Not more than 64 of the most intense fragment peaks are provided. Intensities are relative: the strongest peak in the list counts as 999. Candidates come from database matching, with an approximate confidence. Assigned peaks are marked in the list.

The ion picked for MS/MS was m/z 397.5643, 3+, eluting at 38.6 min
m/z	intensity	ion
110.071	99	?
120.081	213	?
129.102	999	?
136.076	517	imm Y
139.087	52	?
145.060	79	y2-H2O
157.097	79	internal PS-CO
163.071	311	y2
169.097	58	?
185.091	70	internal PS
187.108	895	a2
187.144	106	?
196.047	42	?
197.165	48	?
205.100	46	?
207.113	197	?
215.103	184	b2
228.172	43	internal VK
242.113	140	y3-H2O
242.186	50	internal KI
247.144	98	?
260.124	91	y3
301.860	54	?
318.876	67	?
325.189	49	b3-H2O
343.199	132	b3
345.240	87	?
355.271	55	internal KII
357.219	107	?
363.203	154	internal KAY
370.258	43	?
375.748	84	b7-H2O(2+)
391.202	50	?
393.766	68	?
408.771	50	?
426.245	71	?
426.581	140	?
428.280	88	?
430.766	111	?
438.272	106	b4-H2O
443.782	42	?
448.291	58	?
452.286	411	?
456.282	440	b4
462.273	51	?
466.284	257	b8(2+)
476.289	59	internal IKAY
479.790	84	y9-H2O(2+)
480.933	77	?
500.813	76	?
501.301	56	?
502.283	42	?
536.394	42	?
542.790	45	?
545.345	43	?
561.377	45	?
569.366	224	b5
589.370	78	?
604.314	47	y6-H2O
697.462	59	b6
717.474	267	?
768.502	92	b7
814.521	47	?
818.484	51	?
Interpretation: DVKIIKAYPSG
Confidence: near certain
Explained intensity: 50% | Bond coverage: 8 of 10 | Species: Homo sapiens | Measured neutral mass: 1189.671 Da

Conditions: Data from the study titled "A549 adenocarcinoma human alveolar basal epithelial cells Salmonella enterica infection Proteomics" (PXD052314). Species listed for the study: Escherichia coli and Homo sapiens. Conditions of this sample: strain: A549; material: cells. Take into account that no protease digestion was applied to these peptides. MS instrument: Orbitrap Exploris 480 | fragmentation: HCD.